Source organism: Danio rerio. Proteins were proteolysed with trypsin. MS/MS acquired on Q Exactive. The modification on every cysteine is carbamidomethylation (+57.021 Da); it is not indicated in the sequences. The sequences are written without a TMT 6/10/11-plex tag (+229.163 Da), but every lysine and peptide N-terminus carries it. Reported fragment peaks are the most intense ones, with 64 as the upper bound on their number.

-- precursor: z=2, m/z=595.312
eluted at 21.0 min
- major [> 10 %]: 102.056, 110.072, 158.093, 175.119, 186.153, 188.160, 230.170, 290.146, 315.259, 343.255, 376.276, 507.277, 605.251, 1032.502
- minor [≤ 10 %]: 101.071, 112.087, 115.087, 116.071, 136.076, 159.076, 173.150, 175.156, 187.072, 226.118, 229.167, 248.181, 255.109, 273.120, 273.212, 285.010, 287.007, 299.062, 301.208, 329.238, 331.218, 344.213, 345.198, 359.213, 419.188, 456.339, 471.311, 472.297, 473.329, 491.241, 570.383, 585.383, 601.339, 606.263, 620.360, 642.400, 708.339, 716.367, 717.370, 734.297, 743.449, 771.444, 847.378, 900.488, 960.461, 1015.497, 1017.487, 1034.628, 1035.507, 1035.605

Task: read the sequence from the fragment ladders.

From precursor m/z 595.312 and charge 2+, the neutral mass comes to 1188.609 Da.

y ions in order from the C-terminus, measured from water plus a proton (19.018):
y1 175.119: +156.101 = R
y2 290.146: +115.027 = D
y3 419.188: +129.042 = E
y? 605.251: +186.063 = possibly W, or A + D, or E + G (order not shown)
y? 734.297: +129.046 = E
y? 847.378: +113.081 = L/I
How far from the last y ion to MH+? 342.24 = L/I with the terminal +229.16

b ladder as read from the N-terminus, with a proton (1.007) as the base:
b1 343.255: +342.248 = L/I with the terminal +229.16
b2 456.339: +113.084 = L/I
b3 585.383: +129.044 = E
b4 642.400: +57.017 = G
b5 771.444: +129.044 = E
b6 900.488: +129.044 = E
Final b -> MH+ less water: 271.12 = possibly D + R (order not shown)

Matched to LLEGEEDR, 1188.619 Da calc. These steps cannot tell L from I.

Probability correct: 99%
Marked peaks:
230.170: intact tag
175.119: y1
343.255: b1
605.251: y5
102.056: imm(E)
290.146: y2
158.093: y1-NH3
315.259: a1
642.400: b4
585.383: b3
419.188: y3
847.378: y7
456.339: b2
771.444: b5
743.449: a5
734.297: y6
112.087: imm(R-NH3)
900.488: b6
273.120: y2-NH3